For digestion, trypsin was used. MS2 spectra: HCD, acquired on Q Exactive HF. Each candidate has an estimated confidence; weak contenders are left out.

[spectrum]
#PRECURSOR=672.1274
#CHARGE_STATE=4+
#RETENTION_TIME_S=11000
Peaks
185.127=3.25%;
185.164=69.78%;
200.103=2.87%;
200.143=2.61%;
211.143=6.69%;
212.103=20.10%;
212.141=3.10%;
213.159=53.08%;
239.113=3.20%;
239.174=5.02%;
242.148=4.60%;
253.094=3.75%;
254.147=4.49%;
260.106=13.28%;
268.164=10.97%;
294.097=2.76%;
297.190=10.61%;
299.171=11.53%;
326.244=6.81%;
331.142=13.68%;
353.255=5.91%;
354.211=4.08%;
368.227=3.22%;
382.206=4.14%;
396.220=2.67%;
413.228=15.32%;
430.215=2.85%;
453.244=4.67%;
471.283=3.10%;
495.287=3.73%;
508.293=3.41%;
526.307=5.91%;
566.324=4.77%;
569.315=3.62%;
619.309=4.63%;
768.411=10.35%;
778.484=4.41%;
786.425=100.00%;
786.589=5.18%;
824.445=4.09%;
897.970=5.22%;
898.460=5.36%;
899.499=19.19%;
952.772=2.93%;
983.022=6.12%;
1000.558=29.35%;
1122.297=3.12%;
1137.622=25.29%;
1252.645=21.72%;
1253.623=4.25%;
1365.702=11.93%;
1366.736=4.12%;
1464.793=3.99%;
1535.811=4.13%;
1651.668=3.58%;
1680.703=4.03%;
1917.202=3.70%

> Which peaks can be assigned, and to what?
413.228: y3; 526.307: y4; 786.425: y6; 899.499: y7; 1000.558: y8; 1137.622: y9; 569.315: y9^2+; 1252.645: y10; 1365.702: y11; 1464.793: y12; 1535.811: y13; 768.411: y13^2+; 897.970: y15^2+; 983.022: y17^2+; 213.159: b2; 326.244: b3; 778.484: b9; 508.293: y4-H2O; 185.164: a2; 185.127: int(LA); 200.103: int(QA); 211.143: int(PL); 212.103: int(GGP); 239.113: int(HT); 242.148: int(LAG); 253.094: int(DH); 260.106: int(MQ); 268.164: int(GPL); 299.171: int(QAV); 331.142: int(MQA); 430.215: int(GLMQ)

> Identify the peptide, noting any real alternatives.
1. LVLAGGPLGLMQAVLDHTIPYLHTR | very high

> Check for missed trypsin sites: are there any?
No, none.

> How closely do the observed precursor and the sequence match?
Error -1.2 ppm vs. calculated m/z 672.1282.

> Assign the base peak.
Identity of m/z 786.425: y6 - the last 6 residues (PYLHTR), charge 1+.